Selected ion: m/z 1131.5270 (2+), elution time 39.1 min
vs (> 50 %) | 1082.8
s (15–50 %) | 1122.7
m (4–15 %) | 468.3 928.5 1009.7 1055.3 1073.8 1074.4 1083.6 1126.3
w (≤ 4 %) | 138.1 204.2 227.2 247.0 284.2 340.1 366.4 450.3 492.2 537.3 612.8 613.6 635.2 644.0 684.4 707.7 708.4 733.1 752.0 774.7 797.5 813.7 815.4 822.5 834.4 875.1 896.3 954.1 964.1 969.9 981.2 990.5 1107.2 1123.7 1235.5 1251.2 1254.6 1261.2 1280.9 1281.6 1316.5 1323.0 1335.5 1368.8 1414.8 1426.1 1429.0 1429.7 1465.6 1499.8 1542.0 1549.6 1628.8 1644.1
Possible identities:
* LLEQEALMEQQDAKS(ph)PSHK - probable, 95%
Formula: C92H153N26O36PS
Calculated monoisotopic mass: 2261.0399 Da
Error: -0.2 ppm
Intensity explained: 50%
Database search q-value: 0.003
From protein: Formin-like protein 2 (Fmnl2, A2APV2)
Residues: 1001-1019
Order not fixed by the main ion series: L1-E3, Q4-L7, E9-D12, P16-S17, H18-K19
Marked peaks: 1082.8 precursor-H3PO4^2+; 1122.7 precursor-H2O^2+; 468.3 y4; 928.5 b8; 635.2 y5; 537.3 y5-H3PO4; 834.4 y7; 954.1 y16^2+; 1465.6 y12; 1499.8 b13; 284.2 y2; 1316.5 y11-H2O

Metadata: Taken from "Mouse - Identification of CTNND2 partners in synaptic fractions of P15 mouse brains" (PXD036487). Species sampled: Mus musculus. Sample conditions: strain: Swiss; material: brain synaptic membrane fraction; time: postnatal day 15. The digestion used trypsin. Spectra from Orbitrap Fusion, fragmentation method HCD. Low-resolution MS/MS; allow 0.5 m/z on fragment masses.